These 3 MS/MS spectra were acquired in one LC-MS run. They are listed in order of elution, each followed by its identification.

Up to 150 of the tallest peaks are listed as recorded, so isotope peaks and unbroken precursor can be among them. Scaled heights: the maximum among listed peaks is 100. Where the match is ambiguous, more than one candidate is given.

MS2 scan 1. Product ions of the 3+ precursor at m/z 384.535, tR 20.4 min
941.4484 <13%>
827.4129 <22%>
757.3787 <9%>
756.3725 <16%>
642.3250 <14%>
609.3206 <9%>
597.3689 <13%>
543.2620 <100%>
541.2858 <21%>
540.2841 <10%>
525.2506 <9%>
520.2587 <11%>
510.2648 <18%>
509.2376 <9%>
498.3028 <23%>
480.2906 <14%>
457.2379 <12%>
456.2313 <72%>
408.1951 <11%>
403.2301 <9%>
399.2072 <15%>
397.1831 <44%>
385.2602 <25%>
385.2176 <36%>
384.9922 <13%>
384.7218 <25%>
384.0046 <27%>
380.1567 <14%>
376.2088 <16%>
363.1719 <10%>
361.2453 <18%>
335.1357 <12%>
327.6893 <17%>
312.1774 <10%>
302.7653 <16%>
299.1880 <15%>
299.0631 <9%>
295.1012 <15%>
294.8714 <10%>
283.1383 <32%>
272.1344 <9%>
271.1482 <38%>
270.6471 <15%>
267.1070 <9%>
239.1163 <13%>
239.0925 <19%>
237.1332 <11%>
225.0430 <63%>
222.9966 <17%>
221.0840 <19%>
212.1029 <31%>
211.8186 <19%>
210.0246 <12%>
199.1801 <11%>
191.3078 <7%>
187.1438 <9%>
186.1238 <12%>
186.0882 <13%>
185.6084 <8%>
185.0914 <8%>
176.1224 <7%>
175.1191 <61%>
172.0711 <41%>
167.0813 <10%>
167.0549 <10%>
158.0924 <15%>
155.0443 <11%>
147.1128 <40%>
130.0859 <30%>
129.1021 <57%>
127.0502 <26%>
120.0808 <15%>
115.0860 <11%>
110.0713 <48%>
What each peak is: {"110.0713": "immonium H", "158.0924": "y1-NH3", "175.1191": "y1", "176.1224": "y1 isotope", "272.1344": "y5 2+", "283.1383": "PNA internal", "312.1774": "y2", "397.1831": "PNAN internal", "399.2072": "y3", "456.2313": "y4", "457.2379": "y4 isotope", "510.2648": "b5", "525.2506": "y5-H2O", "543.2620": "y5", "642.3250": "y6", "756.3725": "y7", "757.3787": "y7 isotope", "827.4129": "y8", "941.4484": "y9"}
Peptide matches:
* IPNANVSGSHR	near certain

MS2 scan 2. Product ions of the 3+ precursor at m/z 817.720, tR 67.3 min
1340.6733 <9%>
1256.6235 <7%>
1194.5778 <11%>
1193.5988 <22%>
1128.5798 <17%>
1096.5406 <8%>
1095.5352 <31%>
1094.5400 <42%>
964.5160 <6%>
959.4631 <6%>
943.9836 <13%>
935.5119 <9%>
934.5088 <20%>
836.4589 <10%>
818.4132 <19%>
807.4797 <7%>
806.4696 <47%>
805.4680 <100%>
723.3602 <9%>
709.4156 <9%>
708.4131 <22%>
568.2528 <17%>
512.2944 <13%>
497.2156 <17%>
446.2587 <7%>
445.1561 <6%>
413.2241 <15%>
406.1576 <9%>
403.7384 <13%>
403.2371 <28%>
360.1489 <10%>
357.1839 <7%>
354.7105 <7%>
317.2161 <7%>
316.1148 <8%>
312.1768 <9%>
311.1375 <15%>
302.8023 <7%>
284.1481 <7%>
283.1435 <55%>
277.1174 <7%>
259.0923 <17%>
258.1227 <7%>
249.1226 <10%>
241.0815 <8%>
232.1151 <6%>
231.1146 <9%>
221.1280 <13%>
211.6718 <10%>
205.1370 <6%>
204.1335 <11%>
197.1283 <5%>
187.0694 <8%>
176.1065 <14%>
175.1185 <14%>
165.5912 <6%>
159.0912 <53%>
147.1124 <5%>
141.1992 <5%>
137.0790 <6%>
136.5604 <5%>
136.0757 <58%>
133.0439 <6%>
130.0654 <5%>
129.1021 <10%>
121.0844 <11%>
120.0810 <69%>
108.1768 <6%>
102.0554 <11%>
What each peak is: {"102.0554": "immonium E", "120.0810": "immonium F", "121.0844": "immonium F isotope", "133.0439": "immonium C(cam)", "136.0757": "immonium Y", "137.0790": "immonium Y isotope", "159.0912": "immonium W", "175.1185": "y1", "187.0694": "GE internal", "197.1283": "PV internal", "241.0815": "EE-H2O internal", "249.1226": "EF-CO internal", "258.1227": "WA internal", "259.0923": "EE internal", "277.1174": "EF internal", "283.1435": "a2", "284.1481": "a2 isotope", "311.1375": "b2", "312.1768": "y2", "316.1148": "GEE internal", "354.7105": "y6 2+", "403.2371": "y7 2+", "403.7384": "y7 2+ isotope", "406.1576": "EEF internal", "413.2241": "y3", "445.1561": "GEEE internal", "497.2156": "b3", "512.2944": "y4", "568.2528": "b4", "708.4131": "y6", "709.4156": "y6 isotope", "805.4680": "y7", "806.4696": "y7 isotope", "807.4797": "y7 2nd isotope", "934.5088": "y8", "935.5119": "y8 isotope", "1094.5400": "y9", "1095.5352": "y9 isotope", "1096.5406": "y9 2nd isotope", "1193.5988": "y10", "1340.6733": "y11"}
Peptide matches:
* YFWAVGEEEFVC[Carbamidomethyl]EPPVVTHR	near certain

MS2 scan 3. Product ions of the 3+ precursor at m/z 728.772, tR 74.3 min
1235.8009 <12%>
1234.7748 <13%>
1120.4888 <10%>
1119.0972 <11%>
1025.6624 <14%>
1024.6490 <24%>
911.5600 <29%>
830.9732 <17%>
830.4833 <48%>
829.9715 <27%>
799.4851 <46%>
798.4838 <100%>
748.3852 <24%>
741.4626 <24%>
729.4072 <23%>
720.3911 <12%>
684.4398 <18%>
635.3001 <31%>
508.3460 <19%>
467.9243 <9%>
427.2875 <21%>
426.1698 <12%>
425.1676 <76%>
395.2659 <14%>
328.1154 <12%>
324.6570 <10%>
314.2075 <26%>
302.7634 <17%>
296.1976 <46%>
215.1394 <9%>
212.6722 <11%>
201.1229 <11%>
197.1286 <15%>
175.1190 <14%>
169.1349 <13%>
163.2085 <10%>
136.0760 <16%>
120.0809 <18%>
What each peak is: {"175.1190": "y1", "197.1286": "b2-H2O", "201.1229": "TV internal", "215.1394": "b2", "296.1976": "b3-H2O", "314.2075": "b3", "328.1154": "PDD internal", "425.1676": "PPDD internal", "426.1698": "PPDD internal isotope", "427.2875": "b4", "508.3460": "b5-H2O", "635.3001": "PPDDPI internal", "684.4398": "y6", "741.4626": "y7", "798.4838": "y8", "799.4851": "y8 isotope", "829.9715": "y16 2+", "911.5600": "y9", "1024.6490": "y10", "1234.7748": "y12"}
Peptide matches:
* LTVLVPPDDPIILGGPVISLR	near certain

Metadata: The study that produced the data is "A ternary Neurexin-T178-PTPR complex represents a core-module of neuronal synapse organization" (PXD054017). The study's record names Mus musculus and Rattus norvegicus. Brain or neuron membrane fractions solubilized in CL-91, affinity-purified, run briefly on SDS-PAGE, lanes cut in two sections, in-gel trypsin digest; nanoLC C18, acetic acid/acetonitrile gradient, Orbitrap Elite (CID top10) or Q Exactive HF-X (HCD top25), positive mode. The protease used was trypsin.